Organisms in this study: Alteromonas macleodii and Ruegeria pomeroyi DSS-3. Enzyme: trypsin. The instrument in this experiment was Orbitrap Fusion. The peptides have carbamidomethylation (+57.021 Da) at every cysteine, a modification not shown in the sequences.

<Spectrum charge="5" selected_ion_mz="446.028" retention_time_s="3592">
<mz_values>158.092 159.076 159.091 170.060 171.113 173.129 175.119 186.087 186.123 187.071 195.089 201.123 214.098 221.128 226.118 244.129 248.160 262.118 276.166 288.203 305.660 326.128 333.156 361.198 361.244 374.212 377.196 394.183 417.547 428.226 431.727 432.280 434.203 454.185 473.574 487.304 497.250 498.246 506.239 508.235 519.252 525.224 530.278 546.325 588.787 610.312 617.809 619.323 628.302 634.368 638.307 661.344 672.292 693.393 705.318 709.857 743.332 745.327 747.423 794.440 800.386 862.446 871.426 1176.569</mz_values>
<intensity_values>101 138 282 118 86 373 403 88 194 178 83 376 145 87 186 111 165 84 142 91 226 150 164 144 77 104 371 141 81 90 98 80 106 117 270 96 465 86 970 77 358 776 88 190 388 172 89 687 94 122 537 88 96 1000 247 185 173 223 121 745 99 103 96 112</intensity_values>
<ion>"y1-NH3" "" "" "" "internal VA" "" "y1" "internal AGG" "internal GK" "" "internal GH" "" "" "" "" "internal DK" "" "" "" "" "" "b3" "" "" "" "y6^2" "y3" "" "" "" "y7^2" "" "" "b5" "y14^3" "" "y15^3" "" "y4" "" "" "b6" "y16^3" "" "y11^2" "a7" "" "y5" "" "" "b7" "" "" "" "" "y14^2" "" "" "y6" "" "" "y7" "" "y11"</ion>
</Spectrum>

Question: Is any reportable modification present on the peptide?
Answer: No modifications to list.

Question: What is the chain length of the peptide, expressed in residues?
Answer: Its length is 23 residues.

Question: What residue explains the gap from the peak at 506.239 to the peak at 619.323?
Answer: Here the gap is 113.084, a match for leucine or isoleucine (L/I) with its residue mass of 113.084.

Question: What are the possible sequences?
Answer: MGHAGAIVAGGKGGAEDKIEAMR
Match probability: 0.99

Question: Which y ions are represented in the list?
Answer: y1, y3, y4, y5, y6, y7, y11, y14, y15 and y16.

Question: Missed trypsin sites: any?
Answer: 2, after K12 and K18.